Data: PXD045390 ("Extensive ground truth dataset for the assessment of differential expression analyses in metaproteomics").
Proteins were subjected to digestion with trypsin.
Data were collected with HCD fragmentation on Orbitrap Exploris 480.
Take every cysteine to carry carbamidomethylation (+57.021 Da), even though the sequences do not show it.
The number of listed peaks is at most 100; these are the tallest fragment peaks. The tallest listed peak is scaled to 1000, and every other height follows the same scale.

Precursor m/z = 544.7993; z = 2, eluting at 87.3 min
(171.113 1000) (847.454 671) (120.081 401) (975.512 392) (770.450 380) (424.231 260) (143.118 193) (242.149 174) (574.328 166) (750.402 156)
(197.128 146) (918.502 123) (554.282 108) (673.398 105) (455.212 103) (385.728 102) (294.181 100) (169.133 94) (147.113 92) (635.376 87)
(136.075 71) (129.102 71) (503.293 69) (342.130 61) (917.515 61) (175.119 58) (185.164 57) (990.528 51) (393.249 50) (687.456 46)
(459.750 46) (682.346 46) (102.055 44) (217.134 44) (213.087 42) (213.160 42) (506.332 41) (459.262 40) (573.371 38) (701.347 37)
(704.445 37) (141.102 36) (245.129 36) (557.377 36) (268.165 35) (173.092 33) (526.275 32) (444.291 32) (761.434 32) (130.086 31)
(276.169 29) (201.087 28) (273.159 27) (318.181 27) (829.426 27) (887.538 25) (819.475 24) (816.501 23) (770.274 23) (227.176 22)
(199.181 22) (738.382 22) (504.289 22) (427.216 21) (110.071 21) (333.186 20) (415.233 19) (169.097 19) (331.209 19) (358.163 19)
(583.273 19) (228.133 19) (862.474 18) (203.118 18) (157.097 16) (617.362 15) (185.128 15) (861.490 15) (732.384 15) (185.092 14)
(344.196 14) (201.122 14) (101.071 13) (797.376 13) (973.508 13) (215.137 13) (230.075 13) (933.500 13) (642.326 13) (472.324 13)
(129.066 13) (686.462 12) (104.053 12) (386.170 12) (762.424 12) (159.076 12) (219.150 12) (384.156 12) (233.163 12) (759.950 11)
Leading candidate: LGAPDELVFK, probability 0.90
PTMs: none
Chemical formula: C51H81N11O15
Calculated mass: 1087.5914 Da
Share of listed intensity explained: 62%
Backbone bonds with an ion: 9 of 9
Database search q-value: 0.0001
Residues whose order the peaks leave open: none
Labelled peaks:
b2+ 171.113
y7+ 847.454
Imm-F 120.081
y9+ 975.512
y7++ 424.231
a2+ 143.118
b3+ 242.149
y6+ 750.402
int(PDELV) 554.282
int(PDEL) 455.212
y2+ 294.181
y1+ 147.113
y5+ 635.376
y1-H2O+ 129.102
int(PDE) 342.130
int(LV-CO) 185.164
y3+ 393.249
y8++ 459.750
Imm-E 102.055
int(PD) 213.087
int(LV) 213.160
y4+ 506.332
int(PDELVF) 701.347
int(AP-CO) 141.102
y1-NH3+ 130.086
int(AP) 169.097
int(DEL) 358.163
b6+ 583.273
y5-H2O+ 617.362
int(PD-CO) 185.092
int(GA-CO) 101.071
int(GA) 129.066
Likely interfering peptide: AVFPVAGLGTR/2 at m/z 544.32, with y1+ 175.119, y2+ 276.169, b3+ 318.181, y3+ 333.186, b4+ 415.233, y5+ 503.293, y6+ 574.328, y7+ 673.398, y8+ 770.450, y9+ 917.515